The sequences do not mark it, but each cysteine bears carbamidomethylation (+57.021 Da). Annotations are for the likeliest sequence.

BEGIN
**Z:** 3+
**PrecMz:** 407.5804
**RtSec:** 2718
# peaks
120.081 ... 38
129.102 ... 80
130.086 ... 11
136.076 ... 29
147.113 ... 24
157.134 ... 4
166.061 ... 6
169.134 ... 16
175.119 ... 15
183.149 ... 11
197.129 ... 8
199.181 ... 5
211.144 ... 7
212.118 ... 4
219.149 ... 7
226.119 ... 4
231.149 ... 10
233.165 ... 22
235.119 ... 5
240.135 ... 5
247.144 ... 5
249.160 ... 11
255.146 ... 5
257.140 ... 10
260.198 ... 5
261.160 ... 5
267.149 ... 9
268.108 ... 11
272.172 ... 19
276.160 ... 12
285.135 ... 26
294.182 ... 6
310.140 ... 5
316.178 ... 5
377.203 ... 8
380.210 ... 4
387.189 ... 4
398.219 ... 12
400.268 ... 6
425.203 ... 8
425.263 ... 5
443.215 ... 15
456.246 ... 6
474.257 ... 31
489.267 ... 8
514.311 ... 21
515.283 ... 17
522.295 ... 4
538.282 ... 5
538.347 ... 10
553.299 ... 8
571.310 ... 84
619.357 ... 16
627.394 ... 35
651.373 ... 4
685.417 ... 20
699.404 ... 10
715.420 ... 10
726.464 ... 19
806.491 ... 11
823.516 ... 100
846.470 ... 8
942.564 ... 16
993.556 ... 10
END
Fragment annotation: 175.119: y1 +R, 272.172: y2 +P, 400.268: y3 +K, 514.311: y4 +N, 627.394: y5 +L, 726.464: y6 +V, 823.516: y7 +P, 261.160: b2 +IF, 398.219: b3 +H, 255.146: y2-NH3, 806.491: y7-NH3, 380.210: b3-H2O, 233.165: a2, 120.081: imm(F)
Best match: IFHPVLNKPR (99%)
Modifications: none | Calculated mass: 1219.7190 Da | Error: +0.3 ppm | Explained intensity: 32%
Apparently also in the isolation window: KVFFKPPTEK (3+, m/z 407.57): 147.113: y1, 377.203: y3, 474.257: y4, 571.310: y5, 699.404: y6, 846.470: y7

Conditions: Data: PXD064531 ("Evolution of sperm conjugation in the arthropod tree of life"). Experimental condition: organism: Cuerna striata; material: spermatostyles (pooled from several males); extract: SDS-PAGE gel slice, in-gel tryptic digest; fraction: gel slice 2. Protease for the digest: trypsin. Tandem mass spectra were obtained on Orbitrap Fusion Lumos.